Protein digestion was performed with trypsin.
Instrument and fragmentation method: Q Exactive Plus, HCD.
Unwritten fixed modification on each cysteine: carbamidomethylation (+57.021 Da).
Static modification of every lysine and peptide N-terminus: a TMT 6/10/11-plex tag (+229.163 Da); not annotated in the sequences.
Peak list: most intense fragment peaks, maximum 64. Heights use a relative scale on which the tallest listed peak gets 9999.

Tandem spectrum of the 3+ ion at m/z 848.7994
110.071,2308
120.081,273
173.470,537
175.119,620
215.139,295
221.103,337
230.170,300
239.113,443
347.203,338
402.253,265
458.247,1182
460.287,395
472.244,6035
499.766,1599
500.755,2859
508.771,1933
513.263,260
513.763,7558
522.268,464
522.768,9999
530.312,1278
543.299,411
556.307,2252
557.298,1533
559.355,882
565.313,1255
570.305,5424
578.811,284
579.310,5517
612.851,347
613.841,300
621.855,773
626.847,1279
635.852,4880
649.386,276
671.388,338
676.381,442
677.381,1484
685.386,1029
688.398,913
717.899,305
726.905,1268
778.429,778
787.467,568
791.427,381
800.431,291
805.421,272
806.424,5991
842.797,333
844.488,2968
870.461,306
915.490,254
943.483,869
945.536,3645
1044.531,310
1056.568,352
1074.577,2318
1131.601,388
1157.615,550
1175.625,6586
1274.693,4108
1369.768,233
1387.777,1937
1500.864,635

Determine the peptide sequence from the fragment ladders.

The neutral mass of the precursor (m/z 848.7994, 3+) is 2543.376 Da.

Take water plus a proton (19.018) as the start and read the y series from the C-terminus:
y1 175.119: +156.101 = R
y3 347.203: +172.084 = a mass that would fit A + T
y4 460.287: +113.084 = L/I
y5 559.355: +99.068 = V
y6 688.398: +129.043 = E
y7 787.467: +99.069 = V
y8 844.488: +57.021 = G
y9 945.536: +101.048 = T
y10 1074.577: +129.041 = E
y11 1175.625: +101.048 = T
y12 1274.693: +99.068 = V
y13 1387.777: +113.084 = L/I
y14 1500.864: +113.087 = L/I
Difference between MH+ and the last y ion: 1043.52 = an open gap

For the b series, read from the N-terminus and start from a proton (1.007):
b2 402.253: +401.246 = a mass that would fit A + T, after taking off the terminal +229.16
b3 530.312: +128.059 = Q
b4 677.381: +147.069 = F
b5 806.424: +129.043 = E
b6 943.483: +137.059 = H
b7 1044.531: +101.048 = T
b8 1157.615: +113.084 = L/I
b10 1369.768: +212.153 = a mass that would fit L/I + V

The steps fix [401.246 Da]QFEHTLLVTETGVEVL[172.084 Da]R, where a mass stands for residues that they leave open. L stands for leucine or isoleucine, which have the same mass.

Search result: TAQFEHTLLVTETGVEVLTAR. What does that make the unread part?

The gap of 401.246 is [+229.1629]-TA, calculated 401.248.
The gap of 172.084 is TA, calculated 172.085.
Whole peptide: calculated 2543.380 Da, measured 2543.376.

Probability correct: 99%
Fragment assignments: 175.119: y(1) | 347.203: y(3) | 460.287: y(4) | 559.355: y(5) | 688.398: y(6) | 787.467: y(7) | 844.488: y(8) | 945.536: y(9) | 1074.577: y(10) | 1175.625: y(11) | 1274.693: y(12) | 1387.777: y(13) | 1500.864: y(14) | 402.253: b(2) | 530.312: b(3) | 677.381: b(4) | 806.424: b(5) | 943.483: b(6) | 472.244: b(6)^2 | 1044.531: b(7) | 522.768: b(7)^2 | 1157.615: b(8) | 579.310: b(8)^2 | 635.852: b(9)^2 | 1369.768: b(10) | 685.386: b(10)^2 | 800.431: b(12)^2 | 1056.568: y(10)-H2O | 513.763: b(7)-H2O^2 | 570.305: b(8)-H2O^2 | 626.847: b(9)-H2O^2 | 676.381: b(10)-H2O^2 | 726.905: b(11)-H2O^2 | 791.427: b(12)-H2O^2 | 870.461: b(14)-H2O^2 | 649.386: a(4) | 778.429: a(5) | 915.490: a(6) | 842.797: precursor-H2O^3 | 215.139: internal-TL | 221.103: internal-HT-H2O | 239.113: internal-HT | 110.071: immonium H | 120.081: immonium F | 230.170: cleaved tag